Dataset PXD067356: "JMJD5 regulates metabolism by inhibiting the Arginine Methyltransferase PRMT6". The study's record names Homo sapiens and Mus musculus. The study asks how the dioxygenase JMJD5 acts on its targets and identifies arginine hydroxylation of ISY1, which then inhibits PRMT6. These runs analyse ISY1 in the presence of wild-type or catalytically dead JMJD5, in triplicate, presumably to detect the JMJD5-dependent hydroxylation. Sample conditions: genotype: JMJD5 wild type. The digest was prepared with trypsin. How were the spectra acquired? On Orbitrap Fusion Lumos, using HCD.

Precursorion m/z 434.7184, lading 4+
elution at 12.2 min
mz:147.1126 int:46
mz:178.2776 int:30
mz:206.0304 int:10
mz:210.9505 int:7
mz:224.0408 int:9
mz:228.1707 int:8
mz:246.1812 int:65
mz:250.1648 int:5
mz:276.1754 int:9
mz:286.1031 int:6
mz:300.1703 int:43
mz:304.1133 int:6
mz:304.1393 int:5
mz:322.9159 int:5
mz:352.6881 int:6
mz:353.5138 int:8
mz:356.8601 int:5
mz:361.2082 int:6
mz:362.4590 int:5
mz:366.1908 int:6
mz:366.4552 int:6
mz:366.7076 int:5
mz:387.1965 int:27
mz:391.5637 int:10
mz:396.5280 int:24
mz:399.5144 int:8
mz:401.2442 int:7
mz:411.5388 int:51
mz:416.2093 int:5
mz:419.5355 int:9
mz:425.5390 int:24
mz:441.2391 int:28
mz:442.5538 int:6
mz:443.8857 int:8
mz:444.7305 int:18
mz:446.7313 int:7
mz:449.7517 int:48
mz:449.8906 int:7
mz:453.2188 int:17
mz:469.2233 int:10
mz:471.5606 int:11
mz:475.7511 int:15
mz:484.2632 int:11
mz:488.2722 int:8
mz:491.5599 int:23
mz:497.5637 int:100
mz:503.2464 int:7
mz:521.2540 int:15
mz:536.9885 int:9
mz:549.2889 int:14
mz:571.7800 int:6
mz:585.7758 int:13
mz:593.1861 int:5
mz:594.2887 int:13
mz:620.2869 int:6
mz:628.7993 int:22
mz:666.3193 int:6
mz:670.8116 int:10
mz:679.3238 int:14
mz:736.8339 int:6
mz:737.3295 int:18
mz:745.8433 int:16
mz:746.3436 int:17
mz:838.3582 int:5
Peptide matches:
1. NRRRLSDC(+57.02)ESTDVK: 0.99
Modifications: carbamidomethylation on C8 | Elemental formula: C67H118N26O26S | Error: +0.8 ppm | Share of listed intensity explained: 57% | Bonds covered: 7 of 13 | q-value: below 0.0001 | Organism: Homo sapiens | Stretches of unproven order: N1-D7
Peaks accounted for: b12^3 (497.5637), y2 (246.1812), b7^2 (449.7517), y1 (147.1126), b7^3 (300.1703), b7-17^2 (441.2391), b10^3 (425.5390), b9^3 (396.5280), b10-18^2 (628.7993), b12-17^2 (737.3295), b12^2 iso1 (746.3436), b12^2 (745.8433), b8-17^2 (521.2540), y5 (549.2889), b11-18^2 (679.3238), b9^2 (594.2887), b9-17^2 (585.7758), b8^3 (353.5138), y2-18 (228.1707), y3 (361.2082), STD internal (304.1133), b12-18^2 (736.8339), STD-18 internal (286.1031), y7 (838.3582)